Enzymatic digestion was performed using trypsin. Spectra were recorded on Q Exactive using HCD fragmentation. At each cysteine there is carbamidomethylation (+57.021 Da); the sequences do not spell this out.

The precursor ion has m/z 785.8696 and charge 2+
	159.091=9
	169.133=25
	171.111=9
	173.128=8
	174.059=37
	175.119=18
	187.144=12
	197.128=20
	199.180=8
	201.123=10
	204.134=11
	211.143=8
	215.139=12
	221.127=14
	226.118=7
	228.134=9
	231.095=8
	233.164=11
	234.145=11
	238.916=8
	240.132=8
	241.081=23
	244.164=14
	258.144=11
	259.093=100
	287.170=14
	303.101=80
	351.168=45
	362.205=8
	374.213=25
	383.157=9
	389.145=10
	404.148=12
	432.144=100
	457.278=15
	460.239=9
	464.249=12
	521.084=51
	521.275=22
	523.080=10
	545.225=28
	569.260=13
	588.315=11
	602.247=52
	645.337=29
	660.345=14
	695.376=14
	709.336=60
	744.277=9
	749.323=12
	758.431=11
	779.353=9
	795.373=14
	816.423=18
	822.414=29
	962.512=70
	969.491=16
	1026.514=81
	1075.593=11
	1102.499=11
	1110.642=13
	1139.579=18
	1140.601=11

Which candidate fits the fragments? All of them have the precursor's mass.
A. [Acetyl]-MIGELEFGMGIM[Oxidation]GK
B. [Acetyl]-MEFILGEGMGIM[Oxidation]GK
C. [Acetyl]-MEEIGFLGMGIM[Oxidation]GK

C, sequence [Acetyl]-MEEIGFLGMGIM[Oxidation]GK. Matched b and y ions per candidate: 6 for A, 7 for B and 15 for C.

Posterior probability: 99%
Peak annotations:
* 171.111 = internal-IG
* 174.059 = b1
* 204.134 = y2
* 241.081 = internal-EE-H2O
* 259.093 = internal-EE
* 287.170 = y3-CH4SO
* 303.101 = b2
* 351.168 = y3
* 404.148 = a3
* 432.144 = b3
* 457.278 = y5-CH4SO
* 464.249 = y4
* 521.275 = y5
* 545.225 = b4
* 588.315 = y6-CH4SO
* 602.247 = b5
* 645.337 = y7-CH4SO
* 709.336 = y7
* 749.323 = b6
* 822.414 = y8
* 962.512 = y10-CH4SO
* 969.491 = y9
* 1026.514 = y10
* 1075.593 = y11-CH4SO
* 1139.579 = y11